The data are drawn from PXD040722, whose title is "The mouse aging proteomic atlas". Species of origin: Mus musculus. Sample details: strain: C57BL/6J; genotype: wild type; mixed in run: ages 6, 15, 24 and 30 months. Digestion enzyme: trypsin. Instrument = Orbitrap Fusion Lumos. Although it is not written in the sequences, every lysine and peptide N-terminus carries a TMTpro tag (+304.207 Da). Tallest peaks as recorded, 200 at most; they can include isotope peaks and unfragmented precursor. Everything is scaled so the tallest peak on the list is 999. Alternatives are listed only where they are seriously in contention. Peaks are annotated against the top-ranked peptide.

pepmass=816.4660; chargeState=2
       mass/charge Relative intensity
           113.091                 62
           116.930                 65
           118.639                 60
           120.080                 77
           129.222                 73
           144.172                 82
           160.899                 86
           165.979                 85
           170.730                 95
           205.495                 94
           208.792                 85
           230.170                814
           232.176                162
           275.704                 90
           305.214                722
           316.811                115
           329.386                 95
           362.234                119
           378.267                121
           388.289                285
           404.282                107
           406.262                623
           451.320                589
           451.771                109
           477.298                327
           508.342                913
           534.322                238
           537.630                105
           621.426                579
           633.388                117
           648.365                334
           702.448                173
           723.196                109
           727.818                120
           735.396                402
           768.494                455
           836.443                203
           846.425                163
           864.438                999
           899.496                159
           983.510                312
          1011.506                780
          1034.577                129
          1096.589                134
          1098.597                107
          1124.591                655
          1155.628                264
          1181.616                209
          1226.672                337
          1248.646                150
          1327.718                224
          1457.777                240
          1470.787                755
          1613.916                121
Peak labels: y1 at 451.320, y2 at 508.342, y3 at 621.426, y4 at 768.494, y8 at 1155.628, y9 at 1226.672, b1 at 406.262, b2 at 477.298, b3 at 534.322, b4 at 648.365, b5 at 735.396, b6 at 864.438, b7 at 1011.506, b8 at 1124.591, b9 at 1181.616, b6-H2O at 846.425, a1 at 378.267, a6 at 836.443, a7 at 983.510, a8 at 1096.589, imm. F at 120.080, cleaved tag at 305.214
Hits: {"TAGNSEFLGK": "99%"}
Chemical formula: C60[13C]14H120N14[15N]4O22; Mass error: -0.1 ppm; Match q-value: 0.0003; Protein match: Eukaryotic translation initiation factor 4 gamma 2 (Eif4g2, Q62448); Protein's organism: Mus musculus